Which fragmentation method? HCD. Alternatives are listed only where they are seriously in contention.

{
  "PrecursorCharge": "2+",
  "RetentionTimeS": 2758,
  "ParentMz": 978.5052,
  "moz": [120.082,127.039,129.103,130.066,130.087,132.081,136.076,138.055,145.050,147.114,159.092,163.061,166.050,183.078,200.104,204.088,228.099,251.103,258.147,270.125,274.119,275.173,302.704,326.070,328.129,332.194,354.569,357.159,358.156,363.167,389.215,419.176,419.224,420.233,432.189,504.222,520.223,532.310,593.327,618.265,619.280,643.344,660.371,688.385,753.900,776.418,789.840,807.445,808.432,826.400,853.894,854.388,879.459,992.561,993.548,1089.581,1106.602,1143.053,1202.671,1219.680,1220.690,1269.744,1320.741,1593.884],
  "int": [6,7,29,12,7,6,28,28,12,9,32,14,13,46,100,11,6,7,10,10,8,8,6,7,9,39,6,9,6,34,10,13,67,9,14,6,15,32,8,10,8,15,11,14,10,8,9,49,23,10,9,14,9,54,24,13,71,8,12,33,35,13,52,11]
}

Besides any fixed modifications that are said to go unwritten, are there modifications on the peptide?
No, none to report.

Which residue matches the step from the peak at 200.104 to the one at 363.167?
Gap 163.063: tyrosine (Y), residue mass 163.063.

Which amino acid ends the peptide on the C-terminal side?
Residue: lysine (K).

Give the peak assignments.
- 200.104: b_2
- 1106.602: y_10
- 419.224: y_4
- 992.561: y_9
- 1320.741: y_12
- 807.445: y_7
- 183.078: b_2-NH3
- 332.194: y_3
- 1220.690: y_11 13C
- 363.167: b_3
- 1219.680: y_11
- 159.092: imm(W)
- 532.310: y_5
- 129.103: y_1-H2O
- 136.076: imm(Y)
- 643.344: y_6-NH3
- 432.189: b_4-H2O
- 1089.581: y_10-NH3
- 1202.671: y_11-NH3
- 660.371: y_6
- 618.265: b_5-H2O
- 258.147: y_2-NH3
- 753.900: y_13++
- 147.114: y_1
- 274.119: SW internal
- 275.173: y_2
- 251.103: YS internal
- 130.087: y_1-NH3
- 120.082: imm(F)

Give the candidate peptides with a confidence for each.
AQYSWTINGKFQLSGQK (prob. 99%)

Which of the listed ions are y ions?
y1, y2, y3, y4, y5, y6, y7, y9, y10, y11, y12 and y13.

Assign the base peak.
The ion at m/z 200.104 is b_2, corresponding to the first 2 residues (AQ), charge 1+.